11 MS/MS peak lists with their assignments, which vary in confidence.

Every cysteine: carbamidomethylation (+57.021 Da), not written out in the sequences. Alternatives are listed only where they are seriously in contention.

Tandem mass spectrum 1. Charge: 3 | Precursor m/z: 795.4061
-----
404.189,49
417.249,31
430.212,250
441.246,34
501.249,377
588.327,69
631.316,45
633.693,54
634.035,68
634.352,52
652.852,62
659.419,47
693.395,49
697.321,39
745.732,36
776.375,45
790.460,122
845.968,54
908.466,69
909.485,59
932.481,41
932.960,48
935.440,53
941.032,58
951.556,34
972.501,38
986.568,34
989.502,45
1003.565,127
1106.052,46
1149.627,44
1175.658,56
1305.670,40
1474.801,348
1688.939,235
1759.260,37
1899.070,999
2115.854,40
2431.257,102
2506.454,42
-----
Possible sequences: no confident match

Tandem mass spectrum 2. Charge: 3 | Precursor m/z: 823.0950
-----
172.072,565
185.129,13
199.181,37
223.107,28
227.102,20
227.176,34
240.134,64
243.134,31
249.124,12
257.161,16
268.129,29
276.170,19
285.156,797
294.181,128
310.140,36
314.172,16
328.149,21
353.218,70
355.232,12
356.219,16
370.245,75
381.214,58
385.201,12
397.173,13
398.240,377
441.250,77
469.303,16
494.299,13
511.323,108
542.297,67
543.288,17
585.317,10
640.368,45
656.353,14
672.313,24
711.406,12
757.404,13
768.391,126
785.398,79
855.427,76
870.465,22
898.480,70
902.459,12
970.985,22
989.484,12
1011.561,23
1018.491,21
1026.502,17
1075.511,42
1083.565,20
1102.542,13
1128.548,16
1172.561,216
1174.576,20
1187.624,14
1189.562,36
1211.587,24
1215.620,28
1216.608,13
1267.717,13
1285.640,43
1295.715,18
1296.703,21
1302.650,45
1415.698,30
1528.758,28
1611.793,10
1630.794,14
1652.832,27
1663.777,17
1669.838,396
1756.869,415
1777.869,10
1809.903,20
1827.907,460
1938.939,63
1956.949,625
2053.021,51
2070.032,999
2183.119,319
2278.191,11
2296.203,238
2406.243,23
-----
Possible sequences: no reliable match

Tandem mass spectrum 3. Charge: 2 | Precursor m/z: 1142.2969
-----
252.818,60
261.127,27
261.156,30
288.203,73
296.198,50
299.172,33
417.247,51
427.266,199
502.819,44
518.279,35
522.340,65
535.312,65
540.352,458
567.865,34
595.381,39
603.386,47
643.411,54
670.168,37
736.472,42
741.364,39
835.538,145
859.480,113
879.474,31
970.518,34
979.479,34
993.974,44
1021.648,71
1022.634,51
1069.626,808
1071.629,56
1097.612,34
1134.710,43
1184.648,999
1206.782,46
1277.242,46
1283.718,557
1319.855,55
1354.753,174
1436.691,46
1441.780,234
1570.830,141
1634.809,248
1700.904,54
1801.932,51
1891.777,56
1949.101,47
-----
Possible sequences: unknown

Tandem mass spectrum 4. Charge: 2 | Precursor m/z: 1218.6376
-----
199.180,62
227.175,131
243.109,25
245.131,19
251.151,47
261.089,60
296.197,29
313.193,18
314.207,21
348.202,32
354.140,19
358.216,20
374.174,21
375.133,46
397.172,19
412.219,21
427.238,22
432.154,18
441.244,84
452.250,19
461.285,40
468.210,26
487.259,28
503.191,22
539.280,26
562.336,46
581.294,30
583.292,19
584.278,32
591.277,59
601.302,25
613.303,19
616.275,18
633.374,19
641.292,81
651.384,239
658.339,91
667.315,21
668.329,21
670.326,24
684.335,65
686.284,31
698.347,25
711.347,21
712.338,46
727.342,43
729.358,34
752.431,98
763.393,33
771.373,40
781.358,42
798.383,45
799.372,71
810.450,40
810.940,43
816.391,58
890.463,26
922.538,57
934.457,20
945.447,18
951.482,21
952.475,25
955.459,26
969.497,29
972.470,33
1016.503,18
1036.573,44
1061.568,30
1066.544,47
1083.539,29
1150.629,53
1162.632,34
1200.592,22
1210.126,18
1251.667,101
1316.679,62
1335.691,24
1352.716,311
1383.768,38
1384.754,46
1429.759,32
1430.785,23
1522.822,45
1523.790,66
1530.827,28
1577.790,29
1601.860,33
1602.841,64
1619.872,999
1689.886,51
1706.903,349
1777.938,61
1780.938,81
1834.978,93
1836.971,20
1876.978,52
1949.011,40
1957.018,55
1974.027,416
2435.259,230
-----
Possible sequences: no reliable match

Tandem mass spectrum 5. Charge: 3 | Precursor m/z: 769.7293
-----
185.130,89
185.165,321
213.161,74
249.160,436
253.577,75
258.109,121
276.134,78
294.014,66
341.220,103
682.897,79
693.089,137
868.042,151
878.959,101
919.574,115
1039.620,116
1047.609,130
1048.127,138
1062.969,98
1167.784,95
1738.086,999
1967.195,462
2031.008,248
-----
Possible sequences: no reliable match

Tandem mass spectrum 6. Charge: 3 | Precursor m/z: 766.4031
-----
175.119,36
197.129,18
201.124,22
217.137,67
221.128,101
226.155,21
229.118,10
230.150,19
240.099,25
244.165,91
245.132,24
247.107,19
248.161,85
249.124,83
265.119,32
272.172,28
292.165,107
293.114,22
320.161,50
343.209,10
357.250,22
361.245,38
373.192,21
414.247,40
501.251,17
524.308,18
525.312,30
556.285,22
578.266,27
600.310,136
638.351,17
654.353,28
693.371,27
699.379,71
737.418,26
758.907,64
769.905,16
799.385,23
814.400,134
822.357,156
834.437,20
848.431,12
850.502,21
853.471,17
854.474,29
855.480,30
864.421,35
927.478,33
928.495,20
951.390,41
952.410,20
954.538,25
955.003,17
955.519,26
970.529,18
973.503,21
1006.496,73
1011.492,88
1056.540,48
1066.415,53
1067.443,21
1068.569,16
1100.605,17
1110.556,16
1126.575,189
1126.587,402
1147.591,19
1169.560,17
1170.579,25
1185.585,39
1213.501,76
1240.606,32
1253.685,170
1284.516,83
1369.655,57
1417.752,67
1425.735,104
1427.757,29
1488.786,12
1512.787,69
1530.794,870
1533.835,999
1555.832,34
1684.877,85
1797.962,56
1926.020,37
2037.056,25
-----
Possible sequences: unknown

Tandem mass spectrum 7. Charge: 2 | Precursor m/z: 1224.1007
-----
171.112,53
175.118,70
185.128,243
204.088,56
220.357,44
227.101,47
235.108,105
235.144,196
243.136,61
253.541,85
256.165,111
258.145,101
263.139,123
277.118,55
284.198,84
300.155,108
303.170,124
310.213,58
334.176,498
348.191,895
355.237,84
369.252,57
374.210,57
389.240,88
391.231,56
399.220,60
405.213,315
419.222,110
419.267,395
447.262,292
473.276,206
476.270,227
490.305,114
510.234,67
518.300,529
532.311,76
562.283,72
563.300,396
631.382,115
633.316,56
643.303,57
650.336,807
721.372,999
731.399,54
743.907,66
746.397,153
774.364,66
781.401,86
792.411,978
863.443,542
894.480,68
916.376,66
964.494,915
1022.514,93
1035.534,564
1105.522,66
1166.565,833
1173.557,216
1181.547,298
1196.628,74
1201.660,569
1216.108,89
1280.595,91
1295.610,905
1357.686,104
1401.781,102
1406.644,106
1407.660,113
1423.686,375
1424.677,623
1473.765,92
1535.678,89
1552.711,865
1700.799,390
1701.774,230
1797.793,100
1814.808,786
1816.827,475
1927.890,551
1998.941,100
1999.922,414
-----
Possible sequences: no reliable match

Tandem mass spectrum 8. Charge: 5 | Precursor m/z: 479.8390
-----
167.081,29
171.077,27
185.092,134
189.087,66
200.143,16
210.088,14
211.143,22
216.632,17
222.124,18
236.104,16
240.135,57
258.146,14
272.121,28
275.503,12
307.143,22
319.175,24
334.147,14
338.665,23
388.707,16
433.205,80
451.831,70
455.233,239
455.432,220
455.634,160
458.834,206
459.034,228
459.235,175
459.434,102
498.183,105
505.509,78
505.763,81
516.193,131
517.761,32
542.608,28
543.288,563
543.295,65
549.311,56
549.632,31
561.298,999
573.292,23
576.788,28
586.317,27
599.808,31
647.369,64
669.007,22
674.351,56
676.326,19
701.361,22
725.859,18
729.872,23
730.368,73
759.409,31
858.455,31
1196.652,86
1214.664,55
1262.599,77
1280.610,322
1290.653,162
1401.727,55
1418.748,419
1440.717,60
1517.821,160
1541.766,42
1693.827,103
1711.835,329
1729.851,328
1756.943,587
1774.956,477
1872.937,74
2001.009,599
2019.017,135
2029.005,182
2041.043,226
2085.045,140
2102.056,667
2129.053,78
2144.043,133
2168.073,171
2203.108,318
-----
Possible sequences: not identified

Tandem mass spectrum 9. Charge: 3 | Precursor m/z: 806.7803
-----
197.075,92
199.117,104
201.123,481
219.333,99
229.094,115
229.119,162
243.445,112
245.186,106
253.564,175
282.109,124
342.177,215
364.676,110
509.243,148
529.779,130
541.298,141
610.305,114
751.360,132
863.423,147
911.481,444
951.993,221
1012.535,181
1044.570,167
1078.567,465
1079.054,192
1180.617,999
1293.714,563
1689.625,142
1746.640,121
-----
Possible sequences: unassigned

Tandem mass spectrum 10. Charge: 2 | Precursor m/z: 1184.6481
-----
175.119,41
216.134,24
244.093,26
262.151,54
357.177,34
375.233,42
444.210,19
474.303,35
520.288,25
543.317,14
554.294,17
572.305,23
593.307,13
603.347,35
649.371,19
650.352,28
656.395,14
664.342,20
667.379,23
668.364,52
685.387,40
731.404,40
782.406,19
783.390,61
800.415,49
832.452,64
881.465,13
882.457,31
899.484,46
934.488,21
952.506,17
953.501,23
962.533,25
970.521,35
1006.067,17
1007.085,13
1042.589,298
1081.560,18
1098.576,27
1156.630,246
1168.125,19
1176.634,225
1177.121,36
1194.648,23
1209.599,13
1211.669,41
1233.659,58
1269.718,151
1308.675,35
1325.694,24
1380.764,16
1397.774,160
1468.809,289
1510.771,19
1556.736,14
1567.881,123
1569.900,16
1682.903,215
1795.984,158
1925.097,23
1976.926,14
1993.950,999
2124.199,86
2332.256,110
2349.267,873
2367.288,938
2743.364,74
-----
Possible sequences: {"QDLSKLDVAQLNPLTQEVISR as its M+1 isotope": "90%"}
Formula: C102H175N29O35
Residues whose order the peaks leave open: Q1-D2, P13-L14
Matched peaks:
- y1, 175.12
- y2, 262.15
- y3, 375.23
- y4, 474.30
- y5, 603.35
- y6, 731.40
- y7, 832.45
- y9, 1042.59
- y10, 1156.63
- y11, 1269.72
- y12, 1397.77
- y13, 1468.81
- y14, 1567.88
- y15, 1682.90
- y16, 1795.98
- y18 2+, 1006.07
- y19, 2124.20
- b2, 244.09
- b3, 357.18
- b4, 444.21
- b5, 572.31
- b6, 685.39
- b7, 800.42
- b8, 899.48
- b9, 970.52
- b10, 1098.58
- b11, 1211.67
- b12, 1325.69
- b5-H2O, 554.29
- b6-H2O, 667.38
- b6-NH3, 668.36
- b7-H2O, 782.41
- b7-NH3, 783.39
- b8-H2O, 881.47
- b8-NH3, 882.46
- b9-H2O, 952.51
- b9-NH3, 953.50
- b10-NH3, 1081.56
- b12-NH3, 1308.68
- prec, 2367.29
- int. SK, 216.13

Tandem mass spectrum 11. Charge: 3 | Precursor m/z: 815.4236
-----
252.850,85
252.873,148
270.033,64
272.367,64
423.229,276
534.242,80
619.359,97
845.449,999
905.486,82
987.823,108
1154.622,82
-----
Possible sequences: no reliable match

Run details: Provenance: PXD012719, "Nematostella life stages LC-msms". Sampled organism(s): Nematostella vectensis. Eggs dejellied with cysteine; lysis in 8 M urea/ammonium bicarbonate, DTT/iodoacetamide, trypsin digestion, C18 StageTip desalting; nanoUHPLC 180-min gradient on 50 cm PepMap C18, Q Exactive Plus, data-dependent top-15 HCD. Digestion: trypsin. Fragments with a clear isotope pattern were recalculated as singly charged ions.